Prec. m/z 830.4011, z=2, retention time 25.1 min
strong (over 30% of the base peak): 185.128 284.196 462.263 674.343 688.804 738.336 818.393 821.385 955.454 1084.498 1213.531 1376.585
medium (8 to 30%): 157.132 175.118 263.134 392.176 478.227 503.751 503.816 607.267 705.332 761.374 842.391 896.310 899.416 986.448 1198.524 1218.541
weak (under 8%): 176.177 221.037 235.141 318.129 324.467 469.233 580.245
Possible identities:
1) AIVYEEHGSPDSVTR: 99%
Mods: none; Calculated monoisotopic mass: 1658.7900 Da; Precursor mass error: -1.4 ppm; Share of listed intensity explained: 90%; Bond coverage: 10 of 14; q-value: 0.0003; Observed mass: 1658.788 Da; Residues whose order the peaks leave open: A1-I2, P10-D11, S12-T14
Interpreted peaks:
a2: 157.132
y1: 175.118
b2: 185.128
b3: 284.196
internal-VYE: 392.176
y4: 462.263
y9-H2O++: 469.233
y9++: 478.227
y11++: 607.267
y6: 674.343
y12++: 688.804
b6: 705.332
y13++: 738.336
y7: 761.374
y8: 818.393
p-H2O++: 821.385
b7: 842.391
b8: 899.416
y9: 955.454
b9: 986.448
y10: 1084.498
b11: 1198.524
y11: 1213.531
y12: 1376.585

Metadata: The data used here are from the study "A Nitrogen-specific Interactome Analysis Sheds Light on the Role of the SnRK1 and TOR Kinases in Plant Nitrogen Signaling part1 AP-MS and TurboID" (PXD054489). Organism: Arabidopsis thaliana. The sample: strain: PSB-D cell culture; material: cell suspension culture cells. Proteins were subjected to digestion with trypsin. Data acquired on Q Exactive.